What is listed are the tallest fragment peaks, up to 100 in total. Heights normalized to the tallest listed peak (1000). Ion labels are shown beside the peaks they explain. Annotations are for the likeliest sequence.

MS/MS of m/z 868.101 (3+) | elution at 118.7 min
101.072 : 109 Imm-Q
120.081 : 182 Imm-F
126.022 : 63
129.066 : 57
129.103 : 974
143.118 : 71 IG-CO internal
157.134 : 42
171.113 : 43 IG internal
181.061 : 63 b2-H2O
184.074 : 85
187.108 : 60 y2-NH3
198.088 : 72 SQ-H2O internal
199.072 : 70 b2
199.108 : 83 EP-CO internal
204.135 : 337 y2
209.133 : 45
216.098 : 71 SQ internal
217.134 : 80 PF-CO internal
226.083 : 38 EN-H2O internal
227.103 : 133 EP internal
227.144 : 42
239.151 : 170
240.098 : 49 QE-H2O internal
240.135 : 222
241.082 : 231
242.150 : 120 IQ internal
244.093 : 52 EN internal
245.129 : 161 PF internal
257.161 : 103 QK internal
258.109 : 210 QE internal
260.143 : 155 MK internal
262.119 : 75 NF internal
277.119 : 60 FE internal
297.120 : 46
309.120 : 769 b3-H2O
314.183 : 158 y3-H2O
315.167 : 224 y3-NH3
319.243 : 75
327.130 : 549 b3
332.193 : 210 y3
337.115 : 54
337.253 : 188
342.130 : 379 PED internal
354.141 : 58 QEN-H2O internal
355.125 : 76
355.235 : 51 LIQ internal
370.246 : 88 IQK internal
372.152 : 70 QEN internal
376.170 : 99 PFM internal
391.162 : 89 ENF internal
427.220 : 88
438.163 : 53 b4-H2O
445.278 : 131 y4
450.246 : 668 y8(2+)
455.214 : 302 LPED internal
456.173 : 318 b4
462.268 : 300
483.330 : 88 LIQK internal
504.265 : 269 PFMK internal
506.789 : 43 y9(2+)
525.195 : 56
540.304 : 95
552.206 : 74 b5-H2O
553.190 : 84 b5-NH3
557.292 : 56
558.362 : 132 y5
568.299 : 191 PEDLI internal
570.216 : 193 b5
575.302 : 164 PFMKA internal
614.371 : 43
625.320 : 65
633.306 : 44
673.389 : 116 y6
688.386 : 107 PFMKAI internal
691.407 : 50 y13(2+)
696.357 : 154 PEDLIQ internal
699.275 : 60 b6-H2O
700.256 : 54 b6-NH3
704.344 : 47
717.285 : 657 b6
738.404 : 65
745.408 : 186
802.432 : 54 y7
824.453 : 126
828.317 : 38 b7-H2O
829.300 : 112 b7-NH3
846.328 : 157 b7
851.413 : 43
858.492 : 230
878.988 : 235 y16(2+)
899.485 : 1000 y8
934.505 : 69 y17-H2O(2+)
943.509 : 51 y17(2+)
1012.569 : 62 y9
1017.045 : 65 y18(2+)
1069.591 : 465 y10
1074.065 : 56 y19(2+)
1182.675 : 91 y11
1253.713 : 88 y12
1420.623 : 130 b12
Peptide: [Gln->pyro-Glu]-QSQENFEPFMKAIGLPEDLIQKG
Conf.: very strong, 99%
Matched intensity: 75%; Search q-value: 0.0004; Organism: Mus musculus; Residues whose order the peaks leave open: Q1-S2, P8-M10, K22-G23

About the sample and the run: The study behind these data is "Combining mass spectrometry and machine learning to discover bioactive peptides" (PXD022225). Sample organism: Mus musculus. The experiment did not involve protease digestion of the sample. Peptide fragmentation: HCD.